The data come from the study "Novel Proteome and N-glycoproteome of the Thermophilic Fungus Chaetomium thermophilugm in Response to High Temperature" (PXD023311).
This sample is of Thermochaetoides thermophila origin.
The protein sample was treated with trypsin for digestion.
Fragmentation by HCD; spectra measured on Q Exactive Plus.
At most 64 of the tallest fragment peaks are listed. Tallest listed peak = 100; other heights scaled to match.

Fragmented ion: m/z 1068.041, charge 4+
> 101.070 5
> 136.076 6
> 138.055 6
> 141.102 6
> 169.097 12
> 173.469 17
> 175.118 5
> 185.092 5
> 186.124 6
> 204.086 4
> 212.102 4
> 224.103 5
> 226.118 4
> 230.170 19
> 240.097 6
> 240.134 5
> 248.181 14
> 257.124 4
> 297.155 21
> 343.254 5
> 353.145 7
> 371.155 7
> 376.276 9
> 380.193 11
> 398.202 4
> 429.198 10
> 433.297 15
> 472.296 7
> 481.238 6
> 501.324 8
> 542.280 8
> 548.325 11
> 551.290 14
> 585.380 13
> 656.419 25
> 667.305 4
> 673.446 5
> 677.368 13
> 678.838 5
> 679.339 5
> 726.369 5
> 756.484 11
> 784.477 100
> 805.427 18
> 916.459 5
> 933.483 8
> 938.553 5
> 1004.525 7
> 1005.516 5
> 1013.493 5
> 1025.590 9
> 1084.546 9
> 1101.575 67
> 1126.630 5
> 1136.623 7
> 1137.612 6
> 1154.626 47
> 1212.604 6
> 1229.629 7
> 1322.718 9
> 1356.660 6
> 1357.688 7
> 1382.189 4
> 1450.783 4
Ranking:
- (tmt)-LELAQPGSEPAQTTPTTEITTTQSAEQQPAQQED(cam)K(tmt) (confidence 0.80)
- (tmt)-LELAQPGSEPAQTTPTTEITTTQSAEQQPAQQE(cam)DK(tmt) (confidence 0.05)
Same sequence; the site is what is uncertain.
Taxon: Chaetomium thermophilum; Measured neutral mass: 4268.135 Da
Ions assigned under the best match: 784.477 is b5; 1101.575 is y7; 1154.626 is b9; 656.419 is b4; 297.155 is int(AQP); 230.170 is whole tag; 805.427 is y4; 551.290 is y7++; 677.368 is y3; 585.380 is b3; 169.097 is int(PA); 756.484 is a5; 548.325 is y2; 429.198 is int(PTTE); 1025.590 is b8; 376.276 is y1; 1322.718 is b11; 1084.546 is y7-NH3; 933.483 is y5; 542.280 is y7-H2O++; 472.296 is b2; 1004.525 is y6; 1136.623 is b9-H2O; 1229.629 is y8; 1357.688 is y9; 371.155 is int(PGSE); 1137.612 is b9-NH3; 1212.604 is y8-NH3; 141.102 is int(PA-CO); 1126.630 is a9; 938.553 is b7; 101.070 is Q immonium; 916.459 is y5-NH3; 343.254 is b1; 398.202 is int(PAQT); 226.118 is int(QP); 1450.783 is b12; 257.124 is int(QQ)